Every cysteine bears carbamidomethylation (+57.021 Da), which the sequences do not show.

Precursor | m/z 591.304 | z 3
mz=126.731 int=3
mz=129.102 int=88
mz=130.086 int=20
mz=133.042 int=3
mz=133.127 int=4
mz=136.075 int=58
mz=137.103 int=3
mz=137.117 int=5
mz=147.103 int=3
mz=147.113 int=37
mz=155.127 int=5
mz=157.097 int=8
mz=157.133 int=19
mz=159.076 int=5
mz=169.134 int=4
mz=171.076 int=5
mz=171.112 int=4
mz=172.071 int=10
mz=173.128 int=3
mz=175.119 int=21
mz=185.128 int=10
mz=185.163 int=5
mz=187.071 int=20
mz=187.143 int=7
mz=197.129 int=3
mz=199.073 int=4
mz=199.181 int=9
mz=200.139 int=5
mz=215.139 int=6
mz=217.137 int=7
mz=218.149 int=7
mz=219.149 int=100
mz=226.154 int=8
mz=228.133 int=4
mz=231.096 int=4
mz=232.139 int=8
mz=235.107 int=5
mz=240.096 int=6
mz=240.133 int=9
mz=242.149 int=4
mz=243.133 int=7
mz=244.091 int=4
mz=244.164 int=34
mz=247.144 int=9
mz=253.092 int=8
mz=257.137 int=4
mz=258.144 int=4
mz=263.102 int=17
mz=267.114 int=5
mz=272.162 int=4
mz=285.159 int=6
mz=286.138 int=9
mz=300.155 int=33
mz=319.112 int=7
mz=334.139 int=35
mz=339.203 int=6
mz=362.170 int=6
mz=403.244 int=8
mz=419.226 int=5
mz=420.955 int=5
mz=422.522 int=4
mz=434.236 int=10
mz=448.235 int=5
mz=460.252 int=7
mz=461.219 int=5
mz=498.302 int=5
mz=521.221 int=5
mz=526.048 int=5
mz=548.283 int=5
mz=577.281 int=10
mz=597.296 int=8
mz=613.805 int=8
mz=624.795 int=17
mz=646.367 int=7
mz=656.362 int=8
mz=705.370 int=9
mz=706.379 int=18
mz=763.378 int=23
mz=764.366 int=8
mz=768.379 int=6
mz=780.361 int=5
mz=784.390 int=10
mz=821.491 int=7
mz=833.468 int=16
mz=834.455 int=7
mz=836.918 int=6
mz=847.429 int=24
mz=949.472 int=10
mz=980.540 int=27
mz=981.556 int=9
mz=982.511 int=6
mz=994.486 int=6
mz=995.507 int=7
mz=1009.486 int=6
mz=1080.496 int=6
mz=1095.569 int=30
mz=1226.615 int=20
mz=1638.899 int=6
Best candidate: VFDAIMN[+0.9840]FKKEETAK
Confidence in the match: 99%
Next best: none in contention
Mods: deamidation on N7; Elemental formula: C80H126N18O25S; Theoretical neutral mass: 1770.8862 Da; Intensity explained: 44%; Species: Homo sapiens; Neutral mass: 1770.890 Da
Assignments: 129.10 = y1-H2O; 130.09 = y1-NH3; 147.11 = y1; 200.14 = y2-H2O; 218.15 = y2; 219.15 = a2; 247.14 = b2; 300.16 = int(DAI); 334.14 = int(FDA); 362.17 = b3; 448.24 = y4; 548.28 = y9^2+; 577.28 = y5; 613.81 = y10^2+; 705.37 = y6; 763.38 = y13^2+; 833.47 = y7; 836.92 = y14^2+; 980.54 = y8; 1095.57 = y9; 1226.62 = y10

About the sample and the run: organism=Homo sapiens. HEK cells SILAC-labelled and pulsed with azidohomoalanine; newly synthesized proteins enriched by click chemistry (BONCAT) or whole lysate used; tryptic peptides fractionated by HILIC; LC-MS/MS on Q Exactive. Sample details: material: cultured cells; fraction: HILIC fraction 11. The protease used was trypsin. Fragmentation was carried out by HCD.